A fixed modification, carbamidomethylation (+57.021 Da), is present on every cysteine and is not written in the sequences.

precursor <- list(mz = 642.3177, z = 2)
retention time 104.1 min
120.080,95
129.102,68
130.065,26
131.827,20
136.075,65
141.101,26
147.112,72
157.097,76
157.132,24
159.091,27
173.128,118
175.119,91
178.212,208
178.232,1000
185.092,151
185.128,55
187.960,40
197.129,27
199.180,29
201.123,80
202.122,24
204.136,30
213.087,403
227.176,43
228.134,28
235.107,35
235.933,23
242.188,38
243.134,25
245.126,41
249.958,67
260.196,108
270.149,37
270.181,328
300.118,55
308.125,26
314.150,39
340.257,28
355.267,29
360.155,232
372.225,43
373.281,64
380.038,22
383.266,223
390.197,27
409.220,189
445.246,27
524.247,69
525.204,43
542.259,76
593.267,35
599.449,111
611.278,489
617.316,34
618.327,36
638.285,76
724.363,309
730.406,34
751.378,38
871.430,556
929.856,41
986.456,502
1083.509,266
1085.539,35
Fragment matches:
175.119 → y1 +R
409.220 → y3 +FS
524.247 → y4 +D
611.278 → y5 +S
724.363 → y6 +L
871.430 → y7 +F
986.456 → y8 +D
1083.509 → y9 +P
542.259 → y9++
201.123 → b2 +LS
245.126 → y2-NH3
593.267 → y5-H2O
173.128 → a2
270.181 → a3
157.097 → int(SP-CO)
185.092 → int(SP)
213.087 → int(PD)
235.107 → int(FS)
300.118 → int(SPD)
360.155 → int(PDF)
120.080 → immonium F
ID: LSPDFLSDFSR 99%
Chemical formula: C58H86N14O19
Monoisotopic mass: 1282.6194 Da
Bond coverage: 8 of 10
Measured neutral mass: 1282.621 Da
Cleavage: one end was not made by the enzyme
Order not shown by the fragments: L1-S2, F9-S10

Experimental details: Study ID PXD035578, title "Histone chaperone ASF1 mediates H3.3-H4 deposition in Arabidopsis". The sample under study is from Arabidopsis thaliana. Recorded for this sample: strain: Col-0; method: IP-MS, 140 min gradient, Orbitrap. Digestion of the proteins employed trypsin. The spectra were recorded with HCD fragmentation.